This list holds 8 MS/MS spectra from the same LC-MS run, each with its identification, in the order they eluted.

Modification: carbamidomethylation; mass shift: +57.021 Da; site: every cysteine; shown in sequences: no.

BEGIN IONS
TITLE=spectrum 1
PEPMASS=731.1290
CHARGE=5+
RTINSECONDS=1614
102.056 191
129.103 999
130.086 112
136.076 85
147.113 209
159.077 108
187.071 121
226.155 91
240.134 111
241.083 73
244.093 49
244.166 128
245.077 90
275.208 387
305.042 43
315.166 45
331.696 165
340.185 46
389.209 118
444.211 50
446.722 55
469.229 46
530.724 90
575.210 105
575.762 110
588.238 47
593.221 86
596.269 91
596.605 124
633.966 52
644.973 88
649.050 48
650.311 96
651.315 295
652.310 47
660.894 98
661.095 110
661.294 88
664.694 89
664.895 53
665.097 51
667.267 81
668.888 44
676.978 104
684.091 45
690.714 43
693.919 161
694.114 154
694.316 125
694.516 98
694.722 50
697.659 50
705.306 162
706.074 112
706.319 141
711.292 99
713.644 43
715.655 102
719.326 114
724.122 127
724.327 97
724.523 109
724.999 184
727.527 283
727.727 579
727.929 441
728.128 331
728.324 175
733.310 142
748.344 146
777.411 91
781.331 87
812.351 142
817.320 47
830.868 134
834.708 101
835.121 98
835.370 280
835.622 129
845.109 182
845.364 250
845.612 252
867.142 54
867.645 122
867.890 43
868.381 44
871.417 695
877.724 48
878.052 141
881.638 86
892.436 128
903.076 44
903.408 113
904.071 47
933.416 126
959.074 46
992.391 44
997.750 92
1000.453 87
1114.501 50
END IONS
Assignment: GEKEEEN(deam)KDDEEKPKIEDVGSDEEDDSGKDKK (99%)
Protein: Putative heat shock protein HSP 90-beta 2 (HSP90AB2P, Q58FF8)
Protein's organism: Homo sapiens
Fragment assignments: imm. E (102.056) | y1-H2O (129.103) | y1-NH3 (130.086) | y1 (147.113) | a2 (159.077) | b2 (187.071) | y2 (275.208) | b3 (315.166) | y6^2 (331.696) | y7^2 (389.209) | b4 (444.211) | y8^2 (446.722) | b9^2 (530.724) | y10^2 (575.762) | b10^2 (588.238) | b15^3 (596.269) | b15^3 iso1 (596.605) | b16^3 (633.966) | b17^3 (676.978) | y30^5 (693.919) | y30^5 iso1 (694.114) | y30^5 iso2 (694.316) | y30^5 iso3 (694.516) | y19^3 (697.659) | y13^2 (705.306) | precursor-H2O^5 (727.527) | precursor-NH3^5 (727.727) | precursor-NH3^5 iso1 (727.929) | precursor-NH3^5 iso2 (728.128) | precursor-NH3^5 iso3 (728.324) | b19^3 (748.344) | y7 (777.411) | b13^2 (781.331) | y15^2 (812.351) | b7 (817.320) | b22^3 (834.708) | b23^3 (877.724) | b23^3 iso1 (878.052) | y8 (892.436) | y24^3 (903.076) | y24^3 iso1 (903.408) | y17^2 (933.416) | b25^3 (959.074)

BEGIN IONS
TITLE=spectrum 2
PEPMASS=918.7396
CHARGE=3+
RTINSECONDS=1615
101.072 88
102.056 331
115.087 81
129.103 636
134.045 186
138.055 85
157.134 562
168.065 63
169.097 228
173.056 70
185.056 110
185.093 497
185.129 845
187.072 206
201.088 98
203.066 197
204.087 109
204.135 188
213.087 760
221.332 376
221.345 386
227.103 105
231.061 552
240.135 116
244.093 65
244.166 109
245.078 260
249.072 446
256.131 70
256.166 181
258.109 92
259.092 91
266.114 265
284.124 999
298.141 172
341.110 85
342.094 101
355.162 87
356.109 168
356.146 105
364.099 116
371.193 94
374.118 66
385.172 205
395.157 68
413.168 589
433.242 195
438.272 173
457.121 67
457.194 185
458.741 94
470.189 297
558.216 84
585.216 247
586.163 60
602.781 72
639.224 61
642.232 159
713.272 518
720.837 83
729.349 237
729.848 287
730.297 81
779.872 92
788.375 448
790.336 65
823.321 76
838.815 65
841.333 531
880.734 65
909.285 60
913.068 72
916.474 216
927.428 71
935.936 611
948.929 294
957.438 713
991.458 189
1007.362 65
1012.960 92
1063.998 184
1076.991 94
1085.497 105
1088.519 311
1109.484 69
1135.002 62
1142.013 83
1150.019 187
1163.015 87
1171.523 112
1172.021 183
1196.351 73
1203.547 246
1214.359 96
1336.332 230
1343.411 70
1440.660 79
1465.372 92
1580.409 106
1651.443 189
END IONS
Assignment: DPAEGDGAQPEETPR(cit)DGDKPEETQGK (99%)
Protein: Neutral alpha-glucosidase AB (GANAB, Q14697)
Protein's organism: Homo sapiens
Fragment assignments: imm. Q (101.072) | imm. E (102.056) | y1-H2O (129.103) | int(PA) (169.097) | int(GD) (173.056) | a2 (185.093) | int(EG) (187.072) | int(AE) (201.088) | y2 (204.135) | b2 (213.087) | int(PE) (227.103) | int(DGA) (244.093) | a3 (256.131) | int(AEG) (258.109) | int(EE) (259.092) | b3-H2O (266.114) | b3 (284.124) | int(PAE) (298.141) | int(QPE) (355.162) | int(PEE) (356.146) | a4 (385.172) | b4-H2O (395.157) | b4 (413.168) | y4 (433.242) | int(PEET) (457.194) | y8^2 (458.741) | b5 (470.189) | b6 (585.216) | b7 (642.232) | b8 (713.272) | y13-NH3^2 (720.837) | y13^2 (729.349) | y13^2 iso1 (729.848) | y14^2 (779.872) | y7 (788.375) | b9-H2O (823.321) | b9 (841.333) | precursor-NH3^3 (913.068) | y8 (916.474) | y17-NH3^2 (948.929) | y17^2 (957.438) | y18-NH3^2 (1012.960) | y20-NH3^2 (1076.991) | y20^2 (1085.497) | y10 (1088.519) | y22-NH3^2 (1163.015) | y22^2 (1171.523) | y22^2 iso1 (1172.021) | y11 (1203.547) | y13-NH3 (1440.660)

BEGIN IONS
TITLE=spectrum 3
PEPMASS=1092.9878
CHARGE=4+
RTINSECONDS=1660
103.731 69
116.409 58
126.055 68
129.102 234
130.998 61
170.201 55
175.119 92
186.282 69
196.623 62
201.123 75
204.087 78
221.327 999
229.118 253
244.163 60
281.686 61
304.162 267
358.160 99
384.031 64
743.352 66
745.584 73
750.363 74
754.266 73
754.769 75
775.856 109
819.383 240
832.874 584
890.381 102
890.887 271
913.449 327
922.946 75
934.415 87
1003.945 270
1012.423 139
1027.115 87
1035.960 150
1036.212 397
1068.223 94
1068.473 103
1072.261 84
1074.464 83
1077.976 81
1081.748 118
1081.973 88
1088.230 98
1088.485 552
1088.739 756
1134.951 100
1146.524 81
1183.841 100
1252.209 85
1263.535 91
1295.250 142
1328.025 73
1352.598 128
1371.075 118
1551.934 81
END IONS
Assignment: VEEQKEEQKELEKSEKEEDEDDDRKSEDDKEEEER at M+1 (90%)
Protein: Cell division cycle and apoptosis regulator protein 1 (CCAR1, Q8IX12)
Protein's organism: Homo sapiens
Fragment assignments: y1 (175.119) | a2 (201.123) | b2 (229.118) | y2 (304.162) | b3 (358.160) | b6 (743.352) | b12^2 (750.363) | y6 (819.383) | y13^2 (832.874) | y14^2 (890.381) | y14^2 iso1 (890.887) | b15-H2O^2 (913.449) | y7 (934.415) | y16^2 (1012.423) | precursor-H2O^4 (1088.230) | precursor-NH3^4 (1088.485) | precursor-NH3^4 iso1 (1088.739) | b29^3 (1183.841) | y30^3 (1252.209) | b22^2 (1352.598) | y22^2 (1371.075)

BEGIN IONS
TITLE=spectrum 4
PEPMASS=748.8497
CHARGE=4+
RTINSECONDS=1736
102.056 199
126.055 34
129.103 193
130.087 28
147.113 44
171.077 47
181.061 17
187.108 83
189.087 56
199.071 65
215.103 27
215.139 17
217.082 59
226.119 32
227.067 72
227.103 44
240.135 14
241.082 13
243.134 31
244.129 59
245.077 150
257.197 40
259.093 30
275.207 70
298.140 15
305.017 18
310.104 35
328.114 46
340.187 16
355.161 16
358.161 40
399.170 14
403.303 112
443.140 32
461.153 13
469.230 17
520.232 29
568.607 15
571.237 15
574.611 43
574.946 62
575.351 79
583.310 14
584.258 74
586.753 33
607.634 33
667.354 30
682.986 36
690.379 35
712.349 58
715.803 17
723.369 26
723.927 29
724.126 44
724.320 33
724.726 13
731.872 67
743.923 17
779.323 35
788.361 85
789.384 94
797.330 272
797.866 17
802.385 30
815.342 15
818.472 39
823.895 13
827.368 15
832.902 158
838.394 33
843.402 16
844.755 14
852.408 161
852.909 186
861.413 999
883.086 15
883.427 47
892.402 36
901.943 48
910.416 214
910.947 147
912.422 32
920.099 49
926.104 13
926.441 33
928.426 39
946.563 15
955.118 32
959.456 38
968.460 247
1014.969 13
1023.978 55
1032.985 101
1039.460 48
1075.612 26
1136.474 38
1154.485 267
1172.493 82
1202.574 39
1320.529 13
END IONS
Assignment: ESEDKPEIEDVGSDEEEEKKDGDKKK (99%)
Protein: Heat shock protein HSP 90-alpha (HSP90AA1, P07900)
Protein's organism: Homo sapiens
Fragment assignments: a1 (102.056) | y1-H2O (129.103) | y1-NH3 (130.087) | y1 (147.113) | int(DV-CO) (187.108) | a2 (189.087) | b2-H2O (199.071) | int(DV) (215.103) | int(EI-CO) (215.139) | b2 (217.082) | int(ED-H2O) (227.067) | int(PE) (227.103) | int(EE-H2O) (241.082) | int(EI) (243.134) | int(DK) (244.129) | int(ED) (245.077) | y2-H2O (257.197) | int(EE) (259.093) | y2 (275.207) | b3-H2O (328.114) | int(PEI) (340.187) | int(IED) (358.161) | b7-H2O^2 (399.170) | y3 (403.303) | b4-H2O (443.140) | b4 (461.153) | int(PEIE) (469.230) | b9-H2O^2 (520.232) | b5-H2O (571.237) | y15^3 (574.611) | y15^3 iso1 (574.946) | y5 (575.351) | int(PEIED) (584.258) | b10^2 (586.753) | y16^3 (607.634) | y11^2 (667.354) | y6 (690.379) | y12^2 (731.872) | y13^2 (789.384) | b7-H2O (797.330) | b7 (815.342) | y7 (818.472) | y14-H2O^2 (823.895) | y14^2 (832.902) | y22^3 (844.755) | y15-H2O^2 (852.408) | y15-H2O^2 iso1 (852.909) | y15^2 (861.413) | y23^3 (883.086) | y16-H2O^2 (901.943) | b8-H2O (910.416) | y16^2 (910.947) | y24^3 (926.104) | y24^3 iso1 (926.441) | b8 (928.426) | y8 (946.563) | y25^3 (955.118) | y17-H2O^2 (959.456) | y17^2 (968.460) | y18-H2O^2 (1023.978) | y18^2 (1032.985) | b9-H2O (1039.460) | y9 (1075.612) | b10-H2O (1154.485) | b10 (1172.493) | y21^2 (1202.574)

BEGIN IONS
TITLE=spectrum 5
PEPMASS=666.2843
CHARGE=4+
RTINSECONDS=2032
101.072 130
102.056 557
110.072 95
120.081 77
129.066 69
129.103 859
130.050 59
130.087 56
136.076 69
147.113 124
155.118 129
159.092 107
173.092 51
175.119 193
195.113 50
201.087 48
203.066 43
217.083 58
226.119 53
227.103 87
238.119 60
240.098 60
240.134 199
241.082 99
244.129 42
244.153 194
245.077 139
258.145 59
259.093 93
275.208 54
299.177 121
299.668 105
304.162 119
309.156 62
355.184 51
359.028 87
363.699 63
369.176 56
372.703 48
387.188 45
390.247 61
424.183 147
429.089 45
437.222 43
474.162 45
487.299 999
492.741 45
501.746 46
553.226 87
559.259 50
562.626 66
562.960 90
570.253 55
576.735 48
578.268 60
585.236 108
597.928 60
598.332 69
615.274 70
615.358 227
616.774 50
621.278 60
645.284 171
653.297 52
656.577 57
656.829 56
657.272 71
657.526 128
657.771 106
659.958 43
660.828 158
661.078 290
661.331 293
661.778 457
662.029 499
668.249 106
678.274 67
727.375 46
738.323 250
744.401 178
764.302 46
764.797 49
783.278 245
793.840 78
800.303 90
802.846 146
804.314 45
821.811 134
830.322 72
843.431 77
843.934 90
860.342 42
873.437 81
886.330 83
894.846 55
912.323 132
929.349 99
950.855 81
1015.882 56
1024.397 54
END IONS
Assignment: (ac)-RGADEDDEKEWGDDEEEQPSKR (99%)
Protein: Spliceosome associated factor 3, U4/U6 recycling protein (SART3, Q15020)
Protein's organism: Homo sapiens
Fragment assignments: imm. Q (101.072) | imm. E (102.056) | int(GA) (129.066) | imm. W (159.092) | y1 (175.119) | int(DE-CO) (217.083) | int(QP) (226.119) | int(EK-H2O) (240.134) | int(EE-H2O) (241.082) | y4^2 (244.153) | int(DE) (245.077) | int(EK) (258.145) | int(EE) (259.093) | y5-NH3^2 (299.668) | y6-H2O^2 (363.699) | int(EKE-H2O) (369.176) | y6^2 (372.703) | int(EKE) (387.188) | y3 (390.247) | y7^2 (437.222) | int(WGDD) (474.162) | y4 (487.299) | y8-H2O^2 (492.741) | y8^2 (501.746) | y9^2 (559.259) | y14^3 (578.268) | b10-H2O^2 (585.236) | y5-NH3 (598.332) | y5 (615.358) | y10^2 (616.774) | y15^3 (621.278) | y11^2 (645.284) | precursor-H2O^4 (661.778) | precursor-NH3^4 (662.029) | b11-H2O^2 (678.274) | y6-NH3 (727.375) | y12^2 (738.323) | y6 (744.401) | b13-H2O^2 (764.302) | b13-NH3^2 (764.797) | y13-H2O^2 (793.840) | y13^2 (802.846) | b14-H2O^2 (821.811) | y7 (873.437) | b15-H2O^2 (886.330) | b16-H2O^2 (950.855) | b17-NH3^2 (1015.882)

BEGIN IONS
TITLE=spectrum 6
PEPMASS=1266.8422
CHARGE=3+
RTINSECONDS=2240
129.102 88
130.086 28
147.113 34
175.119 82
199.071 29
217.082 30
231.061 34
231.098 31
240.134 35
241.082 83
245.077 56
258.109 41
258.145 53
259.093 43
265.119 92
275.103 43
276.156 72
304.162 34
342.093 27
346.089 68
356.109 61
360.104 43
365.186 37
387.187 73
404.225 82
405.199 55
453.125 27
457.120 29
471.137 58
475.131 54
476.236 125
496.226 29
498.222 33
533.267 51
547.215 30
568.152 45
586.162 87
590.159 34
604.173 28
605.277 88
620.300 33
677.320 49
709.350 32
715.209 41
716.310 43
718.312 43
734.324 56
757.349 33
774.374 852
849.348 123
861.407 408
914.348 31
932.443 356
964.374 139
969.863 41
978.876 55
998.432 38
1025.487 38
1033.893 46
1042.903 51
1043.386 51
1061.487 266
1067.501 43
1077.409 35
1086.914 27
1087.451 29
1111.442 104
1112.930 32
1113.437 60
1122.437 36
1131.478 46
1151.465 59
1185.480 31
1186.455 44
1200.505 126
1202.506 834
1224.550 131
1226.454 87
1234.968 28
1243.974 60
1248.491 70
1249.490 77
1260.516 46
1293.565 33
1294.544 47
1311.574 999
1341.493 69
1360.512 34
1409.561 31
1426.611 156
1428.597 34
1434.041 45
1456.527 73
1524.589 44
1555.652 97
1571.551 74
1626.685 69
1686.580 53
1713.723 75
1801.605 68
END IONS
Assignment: EYGSQEGKHDYDDSSEEQSAEDSYEASPGSETQR at M+1 (90%)
Protein: RNA-binding protein 10 (RBM10, P98175)
Protein's organism: Homo sapiens
Fragment assignments: y1 (175.119) | int(SE-H2O) (199.071) | int(SE) (217.082) | int(DD) (231.061) | int(ET) (231.098) | int(EE-H2O) (241.082) | int(ED) (245.077) | int(QE) (258.109) | int(EE) (259.093) | a2 (265.119) | b2-H2O (275.103) | y3 (404.225) | y4 (533.267) | b5-H2O (547.215) | y5 (620.300) | y6 (677.320) | y7-NH3 (757.349) | y7 (774.374) | y8 (861.407) | b16^2 (914.348) | y9 (932.443) | b17-H2O^2 (969.863) | b17^2 (978.876) | b9-H2O (998.432) | b18-H2O^2 (1033.893) | b18^2 (1042.903) | y10 (1061.487) | b19-H2O^2 (1077.409) | b20-H2O^2 (1112.930) | b20-H2O^2 iso1 (1113.437) | b10 (1131.478) | b21^2 (1186.455) | y11 (1224.550) | b22-H2O^2 (1234.968) | b22^2 (1243.974) | precursor-H2O^3 (1260.516) | y12-H2O (1293.565) | b11 (1294.544) | y12 (1311.574) | b24-NH3^2 (1360.512) | b12 (1409.561) | y13 (1426.611) | b13 (1524.589) | y14 (1555.652) | y15 (1626.685) | y16 (1713.723)

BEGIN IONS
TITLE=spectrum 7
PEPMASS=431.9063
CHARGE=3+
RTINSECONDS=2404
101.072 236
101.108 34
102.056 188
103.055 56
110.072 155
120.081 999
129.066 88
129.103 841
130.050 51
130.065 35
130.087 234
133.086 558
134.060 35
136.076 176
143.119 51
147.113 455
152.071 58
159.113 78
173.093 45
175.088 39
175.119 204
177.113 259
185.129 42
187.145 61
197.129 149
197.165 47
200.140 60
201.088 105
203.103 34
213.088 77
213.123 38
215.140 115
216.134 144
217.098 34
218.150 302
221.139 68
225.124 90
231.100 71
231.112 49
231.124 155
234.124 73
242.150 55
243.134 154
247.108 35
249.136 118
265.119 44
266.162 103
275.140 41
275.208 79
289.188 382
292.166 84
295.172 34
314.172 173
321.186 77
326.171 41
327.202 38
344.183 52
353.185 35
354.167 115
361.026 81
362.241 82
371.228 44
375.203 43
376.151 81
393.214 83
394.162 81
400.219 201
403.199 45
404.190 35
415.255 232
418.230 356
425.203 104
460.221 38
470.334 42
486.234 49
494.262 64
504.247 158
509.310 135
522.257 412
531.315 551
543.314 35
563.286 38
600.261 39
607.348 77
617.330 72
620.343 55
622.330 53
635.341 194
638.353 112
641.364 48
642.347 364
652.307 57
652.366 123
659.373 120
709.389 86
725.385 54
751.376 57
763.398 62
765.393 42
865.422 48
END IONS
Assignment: KYTELQLEAAK (99%)
Protein: RNA-binding protein 26 (RBM26, Q5T8P6)
Protein's organism: Homo sapiens
Fragment assignments: imm. Q (101.072) | a1 (101.108) | imm. E (102.056) | y1-H2O (129.103) | y1-NH3 (130.087) | imm. Y (136.076) | y1 (147.113) | y2-H2O (200.140) | y2 (218.150) | y5^2 (266.162) | b2-NH3 (275.140) | y3 (289.188) | b2 (292.166) | int(LEA) (314.172) | y6-H2O^2 (321.186) | int(TEL-H2O) (326.171) | int(TEL) (344.183) | b3-H2O (375.203) | int(YTE-H2O) (376.151) | b3 (393.214) | int(YTE) (394.162) | y4-H2O (400.219) | y4 (418.230) | b8-H2O^2 (494.262) | b4-H2O (504.247) | b4 (522.257) | y5 (531.315) | a5 (607.348) | b5-H2O (617.330) | b5 (635.341) | y6-H2O (641.364) | y6-NH3 (642.347) | y6 (659.373) | b6 (763.398)

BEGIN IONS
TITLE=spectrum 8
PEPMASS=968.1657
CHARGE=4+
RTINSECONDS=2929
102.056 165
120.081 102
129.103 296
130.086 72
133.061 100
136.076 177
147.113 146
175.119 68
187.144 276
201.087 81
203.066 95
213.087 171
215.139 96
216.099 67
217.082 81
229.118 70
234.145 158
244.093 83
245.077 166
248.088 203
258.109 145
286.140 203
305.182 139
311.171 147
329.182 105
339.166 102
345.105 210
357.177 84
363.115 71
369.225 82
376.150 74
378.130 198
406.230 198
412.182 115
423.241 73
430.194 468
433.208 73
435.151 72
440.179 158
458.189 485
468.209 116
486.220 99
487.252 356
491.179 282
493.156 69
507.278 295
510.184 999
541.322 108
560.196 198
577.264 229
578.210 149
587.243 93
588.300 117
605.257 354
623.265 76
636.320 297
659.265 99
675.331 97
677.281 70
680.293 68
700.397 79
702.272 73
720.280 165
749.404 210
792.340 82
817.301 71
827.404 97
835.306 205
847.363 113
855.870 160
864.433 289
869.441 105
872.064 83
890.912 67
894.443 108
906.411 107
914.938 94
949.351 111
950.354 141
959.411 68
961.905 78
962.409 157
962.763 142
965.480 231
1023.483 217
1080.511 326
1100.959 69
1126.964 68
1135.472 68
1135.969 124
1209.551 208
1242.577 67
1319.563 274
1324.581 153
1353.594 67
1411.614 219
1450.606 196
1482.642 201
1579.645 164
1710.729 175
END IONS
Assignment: TINNQHSVESQDNDQPDYDSVASDEDTDLETTASK at M+1 (90%)
Protein: ARF GTPase-activating protein GIT2 (GIT2, Q14161)
Protein's organism: Homo sapiens
Fragment assignments: imm. E (102.056) | y1-H2O (129.103) | y1-NH3 (130.086) | imm. Y (136.076) | y1 (147.113) | a2 (187.144) | b2 (215.139) | y2 (234.145) | y3 (305.182) | b3-H2O (311.171) | b3 (329.182) | int(DND) (345.105) | int(PDY) (376.150) | y4 (406.230) | int(PDYD) (491.179) | y5 (507.278) | int(PDYDS) (578.210) | y6 (636.320) | int(PDYDSV) (677.281) | y7 (749.404) | b15-NH3^2 (847.363) | b15^2 (855.870) | y8 (864.433) | b8 (894.443) | b17^2 (961.905) | b17^2 iso1 (962.409) | y9 (965.480) | b9 (1023.483) | y10 (1080.511) | b19^2 (1100.959) | b20-H2O^2 (1135.472) | b20-NH3^2 (1135.969) | y11 (1209.551) | y12 (1324.581) | b12 (1353.594) | y13 (1411.614) | y14 (1482.642) | b15 (1710.729)

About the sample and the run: Organism: Homo sapiens. Proteins were cut into peptides with trypsin. Fragmented using HCD.